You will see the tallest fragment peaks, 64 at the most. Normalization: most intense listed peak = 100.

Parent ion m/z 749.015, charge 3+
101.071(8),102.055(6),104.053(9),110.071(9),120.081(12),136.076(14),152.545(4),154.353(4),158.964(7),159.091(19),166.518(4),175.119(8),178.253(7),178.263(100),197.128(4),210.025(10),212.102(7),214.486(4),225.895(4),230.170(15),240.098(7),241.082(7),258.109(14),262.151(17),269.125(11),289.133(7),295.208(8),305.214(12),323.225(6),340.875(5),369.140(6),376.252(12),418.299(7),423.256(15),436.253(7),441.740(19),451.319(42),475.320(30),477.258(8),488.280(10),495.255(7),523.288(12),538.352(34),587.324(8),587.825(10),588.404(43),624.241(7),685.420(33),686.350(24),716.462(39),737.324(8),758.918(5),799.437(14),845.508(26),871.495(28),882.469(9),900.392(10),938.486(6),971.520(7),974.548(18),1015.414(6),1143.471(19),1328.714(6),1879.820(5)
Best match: [TMTpro]-MSYLTAMGADYLSC[Carbamidomethyl]DSR
Est. probability: 99%
Organism: Mus musculus
Precursor neutral mass: 2244.023 Da
Annotation: 175.119 y1, 262.151 y2, 624.241 y5, 737.324 y6, 900.392 y7, 1015.414 y8, 1143.471 y10, 436.253 b1, 523.288 b2, 686.350 b3, 799.437 b4, 971.520 b6, 882.469 b5-18, 104.053 immonium M, 136.076 immonium Y, 305.214 whole tag
Looks chimeric with: [TMTpro]-AVLQEEQASLWFSK[TMTpro] [z=3] - 451.319 y1, 475.320 b2, 538.352 y2, 588.404 b3, 685.420 y3, 716.462 b4, 845.508 b5, 871.495 y4, 974.548 b6

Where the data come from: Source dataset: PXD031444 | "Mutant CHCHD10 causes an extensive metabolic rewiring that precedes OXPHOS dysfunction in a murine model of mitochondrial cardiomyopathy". Sample from Mus musculus. Sample details: material: heart. Digest: trypsin. Measured on Orbitrap Fusion Lumos (HCD).